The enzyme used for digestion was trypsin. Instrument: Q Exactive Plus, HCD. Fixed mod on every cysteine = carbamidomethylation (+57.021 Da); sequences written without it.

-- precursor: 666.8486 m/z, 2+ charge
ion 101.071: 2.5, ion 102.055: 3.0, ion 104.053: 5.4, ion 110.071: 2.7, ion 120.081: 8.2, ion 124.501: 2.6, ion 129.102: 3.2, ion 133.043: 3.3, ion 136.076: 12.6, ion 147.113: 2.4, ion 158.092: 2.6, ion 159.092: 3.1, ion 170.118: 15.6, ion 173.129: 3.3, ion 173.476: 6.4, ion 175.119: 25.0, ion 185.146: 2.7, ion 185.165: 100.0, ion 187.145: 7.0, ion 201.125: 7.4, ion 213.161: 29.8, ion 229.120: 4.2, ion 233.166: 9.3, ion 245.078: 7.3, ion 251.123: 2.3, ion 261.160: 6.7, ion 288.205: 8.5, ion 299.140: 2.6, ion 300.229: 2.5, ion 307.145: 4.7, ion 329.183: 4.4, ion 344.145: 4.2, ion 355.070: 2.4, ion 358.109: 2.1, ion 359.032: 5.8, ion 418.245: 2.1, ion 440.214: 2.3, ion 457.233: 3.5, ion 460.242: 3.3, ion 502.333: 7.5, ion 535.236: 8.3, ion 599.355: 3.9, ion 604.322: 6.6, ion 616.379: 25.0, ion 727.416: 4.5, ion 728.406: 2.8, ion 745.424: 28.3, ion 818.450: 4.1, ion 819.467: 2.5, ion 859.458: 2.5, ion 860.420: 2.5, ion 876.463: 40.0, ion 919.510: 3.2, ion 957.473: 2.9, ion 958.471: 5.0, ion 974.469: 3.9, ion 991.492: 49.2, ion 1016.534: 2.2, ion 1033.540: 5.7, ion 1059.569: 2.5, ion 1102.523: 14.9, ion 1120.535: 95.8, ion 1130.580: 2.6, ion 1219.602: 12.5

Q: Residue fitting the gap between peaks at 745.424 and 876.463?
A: With a residue mass of 131.040, methionine (M) matches the gap of 131.039.

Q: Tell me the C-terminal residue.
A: R, that is, arginine.

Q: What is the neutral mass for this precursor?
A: Computed: 1331.683 Da. Method: (m/z − 1.00728) × 2.

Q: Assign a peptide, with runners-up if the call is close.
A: LVEDMENK[hydroxyisobutyryl]IR
Conf.: high

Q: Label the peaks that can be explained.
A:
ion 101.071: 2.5 [unknown], ion 102.055: 3.0 [imm(E)], ion 104.053: 5.4 [imm(M)], ion 110.071: 2.7 [unknown], ion 120.081: 8.2 [unknown], ion 124.501: 2.6 [unknown], ion 129.102: 3.2 [unknown], ion 133.043: 3.3 [unknown], ion 136.076: 12.6 [unknown], ion 147.113: 2.4 [unknown], ion 158.092: 2.6 [y1-NH3], ion 159.092: 3.1 [unknown], ion 170.118: 15.6 [unknown], ion 173.129: 3.3 [unknown], ion 173.476: 6.4 [unknown], ion 175.119: 25.0 [y1], ion 185.146: 2.7 [unknown], ion 185.165: 100.0 [a2], ion 187.145: 7.0 [unknown], ion 201.125: 7.4 [int. VE-CO], ion 213.161: 29.8 [b2], ion 229.120: 4.2 [int. VE], ion 233.166: 9.3 [unknown], ion 245.078: 7.3 [int. ED], ion 251.123: 2.3 [unknown], ion 261.160: 6.7 [unknown], ion 288.205: 8.5 [y2], ion 299.140: 2.6 [unknown], ion 300.229: 2.5 [unknown], ion 307.145: 4.7 [unknown], ion 329.183: 4.4 [int. NK[hydroxyisobutyryl]], ion 344.145: 4.2 [int. VED], ion 355.070: 2.4 [unknown], ion 358.109: 2.1 [unknown], ion 359.032: 5.8 [unknown], ion 418.245: 2.1 [unknown], ion 440.214: 2.3 [unknown], ion 457.233: 3.5 [b4], ion 460.242: 3.3 [unknown], ion 502.333: 7.5 [y3], ion 535.236: 8.3 [unknown], ion 599.355: 3.9 [y4-NH3], ion 604.322: 6.6 [unknown], ion 616.379: 25.0 [y4], ion 727.416: 4.5 [y5-H2O], ion 728.406: 2.8 [unknown], ion 745.424: 28.3 [y5], ion 818.450: 4.1 [unknown], ion 819.467: 2.5 [unknown], ion 859.458: 2.5 [unknown], ion 860.420: 2.5 [unknown], ion 876.463: 40.0 [y6], ion 919.510: 3.2 [unknown], ion 957.473: 2.9 [unknown], ion 958.471: 5.0 [unknown], ion 974.469: 3.9 [y7-NH3], ion 991.492: 49.2 [y7], ion 1016.534: 2.2 [unknown], ion 1033.540: 5.7 [unknown], ion 1059.569: 2.5 [unknown], ion 1102.523: 14.9 [y8-H2O], ion 1120.535: 95.8 [y8], ion 1130.580: 2.6 [unknown], ion 1219.602: 12.5 [y9]

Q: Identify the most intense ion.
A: That's a2 at m/z 185.165, in other words the first 2 residues (LV), charge 1+, minus CO.